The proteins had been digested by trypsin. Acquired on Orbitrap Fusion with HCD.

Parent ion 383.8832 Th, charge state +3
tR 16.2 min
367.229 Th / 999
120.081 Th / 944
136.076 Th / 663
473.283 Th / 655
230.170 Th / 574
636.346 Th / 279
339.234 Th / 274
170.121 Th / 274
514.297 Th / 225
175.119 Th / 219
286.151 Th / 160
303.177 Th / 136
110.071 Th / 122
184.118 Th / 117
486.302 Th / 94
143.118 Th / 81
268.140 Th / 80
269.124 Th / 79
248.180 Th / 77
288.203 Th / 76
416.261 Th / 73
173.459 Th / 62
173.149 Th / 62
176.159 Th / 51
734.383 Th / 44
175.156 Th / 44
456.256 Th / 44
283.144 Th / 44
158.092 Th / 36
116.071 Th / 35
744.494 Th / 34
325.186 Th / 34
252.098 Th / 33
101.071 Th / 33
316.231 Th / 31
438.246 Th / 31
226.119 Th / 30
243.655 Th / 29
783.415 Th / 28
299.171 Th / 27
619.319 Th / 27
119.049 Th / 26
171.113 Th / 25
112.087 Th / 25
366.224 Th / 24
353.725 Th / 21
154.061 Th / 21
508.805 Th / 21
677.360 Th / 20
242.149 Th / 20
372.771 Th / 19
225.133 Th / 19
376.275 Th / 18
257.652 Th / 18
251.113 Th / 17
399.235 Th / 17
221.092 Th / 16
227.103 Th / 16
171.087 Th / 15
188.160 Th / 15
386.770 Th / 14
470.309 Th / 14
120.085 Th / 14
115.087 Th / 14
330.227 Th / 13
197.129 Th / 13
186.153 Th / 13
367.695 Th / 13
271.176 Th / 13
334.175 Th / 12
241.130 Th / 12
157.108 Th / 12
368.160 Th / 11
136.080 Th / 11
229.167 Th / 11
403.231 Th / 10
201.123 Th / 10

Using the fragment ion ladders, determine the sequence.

The precursor sits at m/z 383.8832 with charge 3+, so the neutral mass is 1148.628 Da.

Reading from the C-terminal end, the y series starts at water plus a proton (19.018):
y1 175.119: +156.101 = R
y2 303.177: +128.058 = Q
y3 416.261: +113.084 = L/I
y4 473.283: +57.022 = G
y5 636.346: +163.063 = Y
y6 783.415: +147.069 = F
Last y ion to MH+: 366.22 = H with the terminal +229.16

b series, read from the N-terminus, beginning at a proton (1.007):
b1 367.229: +366.222 = H with the terminal +229.16
b2 514.297: +147.068 = F
b3 677.360: +163.063 = Y
b4 734.383: +57.023 = G
Subtract the last b ion from the whole peptide (MH+, less water): 397.24 = residues not identified by this step

Match: (tmt)-HFYGIQR, calculated mass 1148.629 Da. The steps do not tell L from I, so the letters chosen there are not shown by the ladders.

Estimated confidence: 0.99
Ions assigned:
- immonium Q, 101.071
- immonium H, 110.071
- immonium R-NH3, 112.087
- immonium F, 120.081
- immonium Y, 136.076
- internal GI-CO, 143.118
- y1-H2O, 157.108
- y1-NH3, 158.092
- internal GI, 171.113
- y1, 175.119
- b1(2+), 184.118
- internal YG, 221.092
- cleaved tag, 230.170
- internal IQ, 242.149
- b2(2+), 257.652
- y2-NH3, 286.151
- internal GIQ, 299.171
- y2, 303.177
- internal YGI, 334.175
- a1, 339.234
- b1, 367.229
- b4(2+), 367.695
- internal FYG, 368.160
- y3-NH3, 399.235
- y3, 416.261
- y4-NH3, 456.256
- y4, 473.283
- a2, 486.302
- b2, 514.297
- y5-NH3, 619.319
- y5, 636.346
- b3, 677.360
- b4, 734.383
- y6, 783.415